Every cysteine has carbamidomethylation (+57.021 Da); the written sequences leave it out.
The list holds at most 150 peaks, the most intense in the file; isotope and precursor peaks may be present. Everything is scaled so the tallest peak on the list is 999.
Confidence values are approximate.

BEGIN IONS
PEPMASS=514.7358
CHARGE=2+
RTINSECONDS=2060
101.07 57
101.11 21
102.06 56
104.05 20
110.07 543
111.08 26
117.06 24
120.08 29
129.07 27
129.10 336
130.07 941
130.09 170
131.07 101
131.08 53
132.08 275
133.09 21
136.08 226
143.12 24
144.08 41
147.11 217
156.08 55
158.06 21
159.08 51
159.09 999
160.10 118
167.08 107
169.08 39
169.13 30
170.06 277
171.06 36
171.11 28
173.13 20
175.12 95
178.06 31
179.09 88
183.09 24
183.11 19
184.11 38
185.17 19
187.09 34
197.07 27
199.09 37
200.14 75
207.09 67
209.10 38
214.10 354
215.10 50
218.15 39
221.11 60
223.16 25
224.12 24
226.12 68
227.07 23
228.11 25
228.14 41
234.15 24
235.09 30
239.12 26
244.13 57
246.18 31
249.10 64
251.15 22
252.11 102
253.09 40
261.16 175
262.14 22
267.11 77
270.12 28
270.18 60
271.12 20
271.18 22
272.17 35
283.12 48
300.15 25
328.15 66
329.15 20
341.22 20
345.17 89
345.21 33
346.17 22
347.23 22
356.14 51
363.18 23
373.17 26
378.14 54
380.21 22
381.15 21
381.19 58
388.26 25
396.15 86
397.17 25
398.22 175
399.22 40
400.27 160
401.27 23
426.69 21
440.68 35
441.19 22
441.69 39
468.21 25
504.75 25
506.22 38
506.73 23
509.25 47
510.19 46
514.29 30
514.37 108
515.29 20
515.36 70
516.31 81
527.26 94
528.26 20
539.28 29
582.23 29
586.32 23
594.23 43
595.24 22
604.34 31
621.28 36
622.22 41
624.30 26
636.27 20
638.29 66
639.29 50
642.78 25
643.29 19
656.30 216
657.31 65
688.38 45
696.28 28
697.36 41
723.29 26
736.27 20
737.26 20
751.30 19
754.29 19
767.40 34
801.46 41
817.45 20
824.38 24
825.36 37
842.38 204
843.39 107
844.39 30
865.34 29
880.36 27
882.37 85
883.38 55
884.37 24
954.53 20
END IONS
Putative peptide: WWEEHNK
ID confidence: almost certain
Molecular formula: C48H61N13O13 | Monoisotopic mass: 1027.4512 Da | Backbone bonds with an ion: 6 of 6 | From protein: Cytochrome b-c1 complex subunit 9, mitochondrial (QCR9, A0A1D8PLP3) | Location: 37-43 | Species: Candida albicans | Precursor neutral mass: 1027.457 Da
Assignments: 101.11 (immonium K) | 102.06 (immonium E) | 110.07 (immonium H) | 111.08 (immonium H+i) | 129.10 (y1-H2O) | 130.09 (y1-NH3) | 147.11 (y1) | 159.09 (immonium W) | 160.10 (immonium W+i) | 244.13 (y2-NH3) | 261.16 (y2) | 345.17 (a2) | 346.17 (a2+i) | 373.17 (b2) | 378.14 (EEH-H2O internal) | 380.21 (y3-H2O) | 381.15 (EHN internal) | 381.19 (y3-NH3) | 396.15 (EEH internal) | 398.22 (y3) | 399.22 (y3+i) | 506.22 (prec-NH3^2) | 509.25 (y4-H2O) | 527.26 (y4) | 528.26 (y4+i) | 638.29 (y5-H2O) | 656.30 (y5) | 657.31 (y5+i) | 825.36 (y6-NH3) | 842.38 (y6) | 843.39 (y6+i) | 844.39 (y6+2i)

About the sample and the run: Species sampled: Candida albicans. Recorded for this sample: material: isolated mitochondria; extract: FASP trypsin digest. The peptides result from digestion with trypsin. Fragment spectra were generated by HCD and measured on LTQ Orbitrap Elite.